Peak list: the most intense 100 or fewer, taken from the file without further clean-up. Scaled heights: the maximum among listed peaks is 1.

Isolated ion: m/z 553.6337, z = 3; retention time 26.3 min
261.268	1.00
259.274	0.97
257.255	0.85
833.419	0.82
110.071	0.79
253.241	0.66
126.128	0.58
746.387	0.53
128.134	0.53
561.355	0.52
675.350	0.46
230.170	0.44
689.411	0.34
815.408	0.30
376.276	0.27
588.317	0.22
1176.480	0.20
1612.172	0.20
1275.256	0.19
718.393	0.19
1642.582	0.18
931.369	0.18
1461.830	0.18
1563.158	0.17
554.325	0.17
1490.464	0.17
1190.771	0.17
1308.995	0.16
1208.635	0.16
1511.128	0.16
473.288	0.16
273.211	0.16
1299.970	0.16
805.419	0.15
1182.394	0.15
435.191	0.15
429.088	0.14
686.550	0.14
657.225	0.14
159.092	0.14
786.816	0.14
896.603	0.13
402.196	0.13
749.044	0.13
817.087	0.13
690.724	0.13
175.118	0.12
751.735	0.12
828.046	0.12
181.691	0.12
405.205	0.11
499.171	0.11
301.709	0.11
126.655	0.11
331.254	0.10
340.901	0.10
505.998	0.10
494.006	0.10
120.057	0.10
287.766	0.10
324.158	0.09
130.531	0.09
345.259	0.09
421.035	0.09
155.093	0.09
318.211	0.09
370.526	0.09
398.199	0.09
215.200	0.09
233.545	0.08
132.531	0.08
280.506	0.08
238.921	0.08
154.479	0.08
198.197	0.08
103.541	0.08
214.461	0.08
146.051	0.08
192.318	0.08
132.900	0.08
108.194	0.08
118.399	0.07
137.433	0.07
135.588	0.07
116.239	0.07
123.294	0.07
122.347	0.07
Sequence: (+229.16)-ATADSASHQGQK(+229.16) (0.99)
PTMs: a TMT 6/10/11-plex tag on the N-terminus and a TMT 6/10/11-plex tag on K12
Backbone bonds with an ion: 8 of 11
Protein: Thioredoxin domain-containing protein (MGAL_10B068796, A0A8B6HM16)
Position in protein: 896-907
Matched peaks: 833.419 -> b7 | 110.071 -> immonium H | 126.128 -> tag reporter | 746.387 -> b6 | 128.134 -> tag reporter | 561.355 -> y3 | 675.350 -> b5 | 230.170 -> cleaved tag | 689.411 -> y4 | 815.408 -> b7-H2O | 376.276 -> y1 | 588.317 -> b4 | 718.393 -> a6 | 473.288 -> b3 | 273.211 -> a1 | 805.419 -> a7

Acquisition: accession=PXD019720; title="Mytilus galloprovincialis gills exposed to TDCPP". The specimen is from Mytilus galloprovincialis. Recorded for this sample: run type: fraction series; material: gills; mixed conditions: control, solvent control (acetone) and TDCPP 10 µg/L at 7 and 28 days; extract: high pH reversed-phase peptide fraction; fraction: fraction 3. Digestion protease: trypsin. Recorded on LTQ Orbitrap Elite.